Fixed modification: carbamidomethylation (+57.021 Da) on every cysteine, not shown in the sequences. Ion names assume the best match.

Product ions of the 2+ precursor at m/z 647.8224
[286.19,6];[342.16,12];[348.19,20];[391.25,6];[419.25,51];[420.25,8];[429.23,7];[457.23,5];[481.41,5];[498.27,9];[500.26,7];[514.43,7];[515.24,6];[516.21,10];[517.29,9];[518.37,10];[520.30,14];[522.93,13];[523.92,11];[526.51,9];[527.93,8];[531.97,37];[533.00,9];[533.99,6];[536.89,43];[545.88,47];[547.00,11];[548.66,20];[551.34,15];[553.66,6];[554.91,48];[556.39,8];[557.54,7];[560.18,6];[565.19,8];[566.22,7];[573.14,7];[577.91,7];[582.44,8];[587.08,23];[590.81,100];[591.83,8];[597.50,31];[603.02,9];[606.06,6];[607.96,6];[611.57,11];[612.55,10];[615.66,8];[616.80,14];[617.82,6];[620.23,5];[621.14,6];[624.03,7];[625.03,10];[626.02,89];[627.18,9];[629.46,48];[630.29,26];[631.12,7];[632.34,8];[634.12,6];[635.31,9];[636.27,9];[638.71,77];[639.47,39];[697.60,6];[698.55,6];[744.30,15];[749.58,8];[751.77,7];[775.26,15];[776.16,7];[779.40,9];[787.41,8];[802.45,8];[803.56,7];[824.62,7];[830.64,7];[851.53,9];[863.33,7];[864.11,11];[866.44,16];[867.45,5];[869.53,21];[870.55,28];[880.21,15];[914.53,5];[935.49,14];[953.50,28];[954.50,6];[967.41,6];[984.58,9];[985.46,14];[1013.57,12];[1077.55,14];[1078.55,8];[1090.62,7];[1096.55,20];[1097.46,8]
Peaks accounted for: 342.16: y(2) +HW; 429.23: y(3) +S; 560.18: y(4) +M; 744.30: y(6) +PS; 500.26: y(8)²⁺ +RV; 1096.55: y(9) +P; 597.50: y(10)²⁺ +P; 551.34: b(5); 866.44: b(8) +PSM; 953.50: b(9) +S; 1090.62: b(10) +H; 545.88: b(10)²⁺; 935.49: b(9)-H2O; 638.71: prec-H2O²⁺; 867.45: b(8) M+1; 954.50: b(9) M+1; 1097.46: y(9) M+1
Putative peptide: TPPRVPSMSHW
Match probability: 0.99
Other contenders: n/a
Formula: C58H87N17O15S
Precursor mass error: +1.1 ppm
Matched intensity: 22%
Backbone bonds with an ion: 8 of 10
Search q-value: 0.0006
Source protein: Sushi domain-containing protein 2 (SUSD2, Q9UGT4)
Protein's organism: Homo sapiens
Order not shown by the fragments: R4-V5, P6-S7

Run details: The sample was sourced from Homo sapiens. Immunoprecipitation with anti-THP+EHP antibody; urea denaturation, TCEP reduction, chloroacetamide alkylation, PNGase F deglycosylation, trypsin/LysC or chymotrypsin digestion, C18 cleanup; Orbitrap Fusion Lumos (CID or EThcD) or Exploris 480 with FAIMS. Recorded for this sample: method: Orbitrap Fusion Lumos, chymotrypsin digest, CID. Digestion protease: chymotrypsin. The data were collected using CID fragmentation. Fragment masses are of low resolution, good to about 0.5 m/z.